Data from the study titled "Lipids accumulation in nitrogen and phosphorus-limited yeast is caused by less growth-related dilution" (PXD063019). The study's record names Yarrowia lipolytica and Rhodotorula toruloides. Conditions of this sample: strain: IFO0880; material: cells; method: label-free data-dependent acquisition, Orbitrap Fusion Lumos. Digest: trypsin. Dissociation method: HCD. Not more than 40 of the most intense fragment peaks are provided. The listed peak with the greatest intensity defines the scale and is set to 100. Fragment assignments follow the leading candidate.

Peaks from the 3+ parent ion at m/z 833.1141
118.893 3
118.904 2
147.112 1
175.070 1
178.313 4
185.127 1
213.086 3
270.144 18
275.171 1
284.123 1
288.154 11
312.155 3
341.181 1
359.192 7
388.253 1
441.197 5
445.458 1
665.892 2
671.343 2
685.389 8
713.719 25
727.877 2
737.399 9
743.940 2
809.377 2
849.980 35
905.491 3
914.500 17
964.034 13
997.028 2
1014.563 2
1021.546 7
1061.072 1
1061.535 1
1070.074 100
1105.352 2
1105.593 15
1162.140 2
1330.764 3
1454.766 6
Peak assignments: 147.112 [y1] | 275.171 [y2] | 388.253 [y3] | 685.389 [y6] | 1330.764 [y12] | 665.892 [y12^2] | 743.940 [y13^2] | 849.980 [y15^2] | 914.500 [y16^2] | 964.034 [y17^2] | 1021.546 [y18^2] | 1070.074 [y19^2] | 1105.593 [y20^2] | 737.399 [y20^3] | 1162.140 [y21^2] | 175.070 [b2] | 288.154 [b3] | 359.192 [b4] | 905.491 [y16-H2O^2] | 1061.072 [y19-H2O^2] | 270.144 [b3-H2O] | 341.181 [b4-H2O] | 185.127 [IA internal] | 213.086 [PD internal] | 284.123 [APD internal] | 312.155 [PDV internal] | 441.197 [PDVE internal]
Interpretation: SSIAPDVEPDRPPPQLLPAELQK
Estimated confidence: almost certain, 99%
Lower-ranked matches: none
Molecular formula: C111H181N29O36
Monoisotopic mass: 2496.3224 Da
Error: -0.8 ppm
Intensity explained: 84%
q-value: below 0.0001